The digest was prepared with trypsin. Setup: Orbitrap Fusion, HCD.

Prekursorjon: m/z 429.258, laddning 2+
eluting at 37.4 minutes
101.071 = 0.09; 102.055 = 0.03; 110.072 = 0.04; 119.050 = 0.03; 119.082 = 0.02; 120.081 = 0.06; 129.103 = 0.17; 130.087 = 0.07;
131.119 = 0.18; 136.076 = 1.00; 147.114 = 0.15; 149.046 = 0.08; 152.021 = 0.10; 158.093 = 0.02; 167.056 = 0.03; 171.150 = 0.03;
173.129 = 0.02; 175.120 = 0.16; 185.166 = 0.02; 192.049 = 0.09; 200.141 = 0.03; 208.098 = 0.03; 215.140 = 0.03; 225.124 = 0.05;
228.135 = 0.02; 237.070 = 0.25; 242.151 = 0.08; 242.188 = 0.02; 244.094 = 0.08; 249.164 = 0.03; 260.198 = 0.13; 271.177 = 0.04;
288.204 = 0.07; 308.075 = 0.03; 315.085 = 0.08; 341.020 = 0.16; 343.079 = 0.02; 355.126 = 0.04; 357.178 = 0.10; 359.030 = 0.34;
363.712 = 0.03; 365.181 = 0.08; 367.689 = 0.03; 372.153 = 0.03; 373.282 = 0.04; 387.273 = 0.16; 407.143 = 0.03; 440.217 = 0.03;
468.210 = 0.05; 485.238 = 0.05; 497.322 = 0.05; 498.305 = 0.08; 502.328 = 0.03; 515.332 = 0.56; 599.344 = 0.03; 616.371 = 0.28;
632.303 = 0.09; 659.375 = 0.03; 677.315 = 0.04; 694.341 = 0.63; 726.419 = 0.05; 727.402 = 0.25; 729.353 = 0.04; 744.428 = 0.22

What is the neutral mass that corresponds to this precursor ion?
The neutral mass is 856.501 Da, from (m/z − 1.00728) × 2.

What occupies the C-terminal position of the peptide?
Lysine (K)

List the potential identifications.
- LQNEILK	0.99

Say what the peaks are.
616.371 -> y5; 727.402 -> y6-17; 744.428 -> y6; 129.103 -> y1-18; 147.114 -> y1; 260.198 -> y2; 357.178 -> internal NEI; 101.071 -> Q immonium; 242.151 -> b2; 130.087 -> y1-17; 468.210 -> b4-17; 726.419 -> y6-18; 225.124 -> b2-17; 485.238 -> b4; 373.282 -> y3; 372.153 -> internal QNE; 502.328 -> y4; 599.344 -> y5-17; 102.055 -> E immonium; 363.712 -> y6-18^2+; 242.188 -> y2-18